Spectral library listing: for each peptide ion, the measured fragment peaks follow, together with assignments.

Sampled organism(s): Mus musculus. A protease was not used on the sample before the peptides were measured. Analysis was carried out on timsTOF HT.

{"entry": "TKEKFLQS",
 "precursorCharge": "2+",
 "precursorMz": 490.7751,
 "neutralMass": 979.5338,
 "ms2": [[751.4024, 100, "y6"], [382.7360, 48], [746.3922, 43], [634.3577, 42, "b5"], [747.4423, 32, "b6"], [405.2142, 31, "int(EKF)"], [482.2610, 31, "prec-NH3++"], [745.3828, 27], [440.7552, 21, "y7++ iso1"], [622.3535, 20, "y5"], [438.2609, 19], [440.2500, 19, "y7++"], [415.7453, 18], [473.2552, 16], [483.2750, 16], [729.4327, 15, "b6-H2O"], [431.7373, 15, "y7-NH3++"], [438.2490, 15, "b7++"], [711.4076, 15], [500.2865, 15], [481.7682, 15, "prec-H2O++"], [628.3434, 14], [389.2221, 14, "int(FLQ)"], [674.3874, 13], [646.3616, 13], [617.3500, 13], [347.1918, 12, "y3"], [369.1953, 12], [561.3068, 12], [458.7662, 12], [616.3411, 11, "b5-H2O"], [359.1949, 11, "b3"], [360.7274, 11], [374.2220, 11, "b6++"], [299.6678, 10], [507.2666, 10], [484.2212, 10], [487.2881, 10, "b4"], [582.3287, 10], [447.7625, 9], [462.3202, 9], [430.2563, 9], [572.2915, 9], [879.5010, 9, "y7"], [666.3882, 9], [340.2055, 9], [440.2575, 9], [561.3149, 9], [612.3294, 8], [364.6938, 8], [554.2850, 8], [805.4221, 8], [408.8809, 8], [499.2819, 8], [425.2584, 8], [734.3751, 8, "y6-NH3"], [285.6621, 8], [219.1386, 8], [769.4036, 8], [580.7784, 8], [359.2034, 8], [518.2960, 8, "int(EKFL)"], [733.3914, 8, "y6-H2O"], [217.0792, 7, "y2-NH3"]]}
Probability correct: 99%